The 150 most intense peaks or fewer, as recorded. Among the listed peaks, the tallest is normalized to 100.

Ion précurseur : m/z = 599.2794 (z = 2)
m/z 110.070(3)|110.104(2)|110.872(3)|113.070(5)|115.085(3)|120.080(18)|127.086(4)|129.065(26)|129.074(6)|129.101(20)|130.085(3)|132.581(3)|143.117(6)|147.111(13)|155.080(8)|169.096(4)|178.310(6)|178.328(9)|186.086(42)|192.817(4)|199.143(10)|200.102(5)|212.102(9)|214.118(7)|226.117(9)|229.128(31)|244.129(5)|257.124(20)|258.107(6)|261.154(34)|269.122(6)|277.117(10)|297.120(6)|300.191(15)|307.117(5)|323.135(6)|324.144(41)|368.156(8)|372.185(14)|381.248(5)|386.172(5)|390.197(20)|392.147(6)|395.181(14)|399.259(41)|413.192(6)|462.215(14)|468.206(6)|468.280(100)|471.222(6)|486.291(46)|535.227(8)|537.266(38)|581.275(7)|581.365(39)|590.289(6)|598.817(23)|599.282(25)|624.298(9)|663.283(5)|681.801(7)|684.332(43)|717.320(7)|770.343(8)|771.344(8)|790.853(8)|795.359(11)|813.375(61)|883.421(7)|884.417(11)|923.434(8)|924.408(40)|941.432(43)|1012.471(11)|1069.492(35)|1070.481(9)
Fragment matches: 147.111 [y1+]; 261.154 [y2+]; 390.197 [y3+]; 537.266 [y4+]; 684.332 [y5+]; 813.375 [y6+]; 941.432 [y7+]; 471.222 [y7++]; 1012.471 [y8+]; 1069.492 [y9+]; 129.065 [b2+]; 186.086 [b3+]; 257.124 [b4+]; 129.101 [y1-H2O+]; 130.085 [y1-NH3+]; 244.129 [y2-NH3+]; 372.185 [y3-H2O+]; 795.359 [y6-H2O+]; 924.408 [y7-NH3+]; 462.215 [y7-H2O++]; 368.156 [b5-NH3+]; 229.128 [a4+]; 599.282 [p++]; 200.102 [int(AQ)]; 258.107 [int(QE)]; 277.117 [int(EF)]; 120.080 [imm(F)]
Hits:
1. GAGAQEFFENK | 99%
PTMs: none; Molecular formula: C53H76N14O18; Calculated monoisotopic mass: 1196.5462 Da; Matched intensity: 51%; Cleavages seen: 9 of 10; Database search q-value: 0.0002; Neutral mass: 1196.544 Da; Cleavage: one end was not made by the enzyme

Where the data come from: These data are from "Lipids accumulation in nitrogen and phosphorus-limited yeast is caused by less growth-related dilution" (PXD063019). The study covers Yarrowia lipolytica and Rhodotorula toruloides. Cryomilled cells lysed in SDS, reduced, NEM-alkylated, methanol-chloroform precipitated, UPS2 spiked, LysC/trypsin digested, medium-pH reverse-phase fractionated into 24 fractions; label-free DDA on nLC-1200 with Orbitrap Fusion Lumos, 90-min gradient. The sample: strain: IFO0880; material: cells; method: label-free data-dependent acquisition, Orbitrap Fusion Lumos. The peptides come from proteins digested with trypsin. Fragmented using HCD.